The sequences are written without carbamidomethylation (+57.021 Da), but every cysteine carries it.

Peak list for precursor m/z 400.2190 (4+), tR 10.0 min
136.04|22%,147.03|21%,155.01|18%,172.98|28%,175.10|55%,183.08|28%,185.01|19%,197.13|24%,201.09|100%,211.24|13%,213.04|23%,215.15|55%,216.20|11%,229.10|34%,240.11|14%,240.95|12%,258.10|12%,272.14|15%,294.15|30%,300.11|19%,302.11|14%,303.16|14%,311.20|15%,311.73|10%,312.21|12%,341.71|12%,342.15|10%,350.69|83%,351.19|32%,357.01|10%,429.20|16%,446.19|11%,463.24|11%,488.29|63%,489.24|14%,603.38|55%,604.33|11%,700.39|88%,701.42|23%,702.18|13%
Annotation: b2 (201.09), y6 (700.39), y6^2 (350.69), y4 (488.29), y1 (175.10), y5 (603.38), b4^2 (215.15), a2 (172.98), b2-H2O (183.08), y6 iso1 (701.42), b3 (300.11), b4 (429.20), a3 or y7^3 (272.14), y4 iso1 (489.24), y2 (303.16), y5 iso1 (604.33)
Hits:
1) AEVEQVELPDGKKR 0.99
Modified residues: none; Molecular formula: C68H116N20O24; Calculated monoisotopic mass: 1596.8471 Da; Mass error: -0.2 ppm; Bond coverage: 8 of 13; Taxon: Homo sapiens; Precursor neutral mass: 1596.847 Da; Residues whose order the peaks leave open: A1-E2, Q5-L8, G11-K12

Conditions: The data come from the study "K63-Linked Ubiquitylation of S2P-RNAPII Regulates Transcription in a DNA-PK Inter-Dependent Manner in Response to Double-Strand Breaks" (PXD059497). Origin (species): Homo sapiens. Conditions of this sample: strain: U2OS; material: cell lysate immunoprecipitate; treatment: neocarzinostatin; time: 2 h; antibody: S2P-RNAPII; extract: immunoprecipitation, on-bead digestion. The digesting enzyme was trypsin. The fragmentation method was HCD, and the measurements were made on Orbitrap Fusion Lumos. MS2 resolution: low (0.5 m/z tolerance).